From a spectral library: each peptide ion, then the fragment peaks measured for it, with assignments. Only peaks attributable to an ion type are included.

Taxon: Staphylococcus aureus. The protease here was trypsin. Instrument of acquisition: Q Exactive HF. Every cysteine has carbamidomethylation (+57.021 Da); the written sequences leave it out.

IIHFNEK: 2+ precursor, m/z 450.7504
(84.045 8) "imm. E-H2O",(84.081 15) "imm. K-NH3",(86.097 100) "imm. L/I",(87.056 3) "imm. N",(102.055 6) "imm. E",(110.072 34) "imm. H"
(120.081 6) "imm. F",(129.102 14) "y1-H2O",(130.086 8) "y1-NH3",(147.113 10) "y1",(199.181 18) "a2",(251.151 5) "internal-IH"
(257.140 7) "internal-HF-CO",(262.119 3) "internal-FN",(276.156 3) "y2",(285.135 10) "internal-HF",(337.667 14) "y5^2",(364.235 3) "b3"
(390.198 8) "y3",(528.220 4) "internal-HFNE",(537.267 8) "y4",(674.326 5) "y5"
Reliability: 0.98

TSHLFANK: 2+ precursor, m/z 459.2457
(74.061 15) "a1",(84.081 75) "imm. K-NH3",(86.097 69) "imm. L/I",(87.056 10) "imm. N",(110.072 87) "imm. H",(120.081 33) "imm. F"
(129.102 100) "y1-H2O",(130.086 32) "y1-NH3",(147.113 33) "y1",(161.092 16) "a2",(223.155 23) "internal-HL-CO",(225.098 19) "internal-SH"
(244.129 13) "y2-NH3",(251.150 29) "internal-HL",(261.157 26) "y2",(308.135 22) "b3-H2O",(326.146 39) "b3",(332.193 15) "y3"
(338.182 8) "internal-SHL",(365.205 10) "y6^2",(398.218 7) "internal-HLF",(439.230 12) "b4",(479.261 15) "y4",(592.345 10) "y5"
Reliability: 0.99